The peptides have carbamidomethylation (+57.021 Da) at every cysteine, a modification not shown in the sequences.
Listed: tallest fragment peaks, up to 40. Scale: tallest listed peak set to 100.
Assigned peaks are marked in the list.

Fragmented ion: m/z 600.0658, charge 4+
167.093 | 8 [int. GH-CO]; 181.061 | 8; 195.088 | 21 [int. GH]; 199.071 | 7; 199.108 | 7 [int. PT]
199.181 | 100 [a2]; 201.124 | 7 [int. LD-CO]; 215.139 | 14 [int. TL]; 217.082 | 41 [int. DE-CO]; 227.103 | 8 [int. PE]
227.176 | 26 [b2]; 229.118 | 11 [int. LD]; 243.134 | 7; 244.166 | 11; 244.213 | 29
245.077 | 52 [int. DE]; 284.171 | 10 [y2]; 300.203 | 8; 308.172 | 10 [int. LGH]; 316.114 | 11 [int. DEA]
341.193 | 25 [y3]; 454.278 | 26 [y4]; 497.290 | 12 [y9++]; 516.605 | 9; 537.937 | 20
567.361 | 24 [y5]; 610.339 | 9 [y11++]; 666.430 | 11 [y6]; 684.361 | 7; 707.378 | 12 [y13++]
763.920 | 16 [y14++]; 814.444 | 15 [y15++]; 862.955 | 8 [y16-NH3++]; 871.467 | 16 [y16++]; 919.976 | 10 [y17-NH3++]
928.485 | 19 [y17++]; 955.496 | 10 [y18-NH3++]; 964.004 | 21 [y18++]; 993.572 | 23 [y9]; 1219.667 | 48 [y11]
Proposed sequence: LLDEANNTLGHPEPTEVLIGHK
ID confidence: 0.99
Modifications: none | Error: +0.2 ppm | Matched intensity: 85% | Cleavages seen: 14 of 21 | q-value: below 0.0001 | Protein: Hydroxylamine reductase, putative (EHI_004600, A0A8U0WP49) | Precursor neutral mass: 2396.234 Da | Residues the ladder does not order: D3-E4, G10-H11, P12-E13, P14-E16, H21-K22

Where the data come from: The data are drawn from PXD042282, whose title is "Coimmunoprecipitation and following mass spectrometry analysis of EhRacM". Sampled organism(s): Entamoeba histolytica HM-1:IMSS. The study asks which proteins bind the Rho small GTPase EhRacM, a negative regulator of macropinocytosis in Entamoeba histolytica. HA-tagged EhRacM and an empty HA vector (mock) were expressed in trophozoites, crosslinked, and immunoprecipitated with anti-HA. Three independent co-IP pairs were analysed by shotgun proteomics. Sample conditions: strain: HM-1:IMSS; material: trophozoites; genotype: HA-EhRacM overexpression; treatment: DSP crosslinking; medium: BIS medium; extract: anti-HA co-immunoprecipitation eluate. The protease used was trypsin. MS/MS acquired on Orbitrap Fusion Lumos.